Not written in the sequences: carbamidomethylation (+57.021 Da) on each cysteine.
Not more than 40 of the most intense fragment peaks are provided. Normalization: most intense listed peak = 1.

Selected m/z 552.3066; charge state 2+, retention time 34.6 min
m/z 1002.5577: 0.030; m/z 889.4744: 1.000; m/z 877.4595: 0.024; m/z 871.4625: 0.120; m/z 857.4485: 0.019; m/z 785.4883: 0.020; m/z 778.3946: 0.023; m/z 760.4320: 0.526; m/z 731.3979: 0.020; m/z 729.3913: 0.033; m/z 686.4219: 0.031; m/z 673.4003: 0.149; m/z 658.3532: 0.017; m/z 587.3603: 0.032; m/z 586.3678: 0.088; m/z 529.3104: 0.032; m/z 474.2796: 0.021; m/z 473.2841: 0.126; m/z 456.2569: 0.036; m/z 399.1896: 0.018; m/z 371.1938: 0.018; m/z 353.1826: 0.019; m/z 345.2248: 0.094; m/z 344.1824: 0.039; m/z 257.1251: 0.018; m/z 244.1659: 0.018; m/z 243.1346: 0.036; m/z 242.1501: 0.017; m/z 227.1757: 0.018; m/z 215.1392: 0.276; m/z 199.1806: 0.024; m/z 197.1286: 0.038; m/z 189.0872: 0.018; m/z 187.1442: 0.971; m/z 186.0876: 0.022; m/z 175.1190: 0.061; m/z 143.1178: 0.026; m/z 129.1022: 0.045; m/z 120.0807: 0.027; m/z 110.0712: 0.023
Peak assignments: 175.1190 is y1 +R | 345.2248 is y3 +GL | 473.2841 is y4 +Q | 586.3678 is y5 +I | 673.4003 is y6 +S | 760.4320 is y7 +S | 889.4744 is y8 +E | 1002.5577 is y9 +L | 215.1392 is b2 +TL | 344.1824 is b3 +E | 456.2569 is y4-NH3 | 871.4625 is y8-H2O | 197.1286 is b2-H2O | 187.1442 is a2 | 186.0876 is int QG | 242.1501 is int IQ | 243.1346 is int LE
Call: TLESSIQGLR 99%
PTMs: none
Formula: C46H82N14O17
Calculated mass: 1102.5982 Da
Precursor error: +0.4 ppm
Explained intensity: 87%
Cleavages seen: 8 of 9
Species: Homo sapiens
Neutral mass: 1102.599 Da
Residues whose order the peaks leave open: G8-L9

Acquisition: The sample comes from Homo sapiens. The sample: strain: HEK293T; material: cells; genotype: control vector; treatment: control (empty vector); extract: anti-Flag immunoprecipitation. The proteins had been digested by trypsin. Fragment spectra were generated by HCD and measured on Orbitrap Fusion Lumos.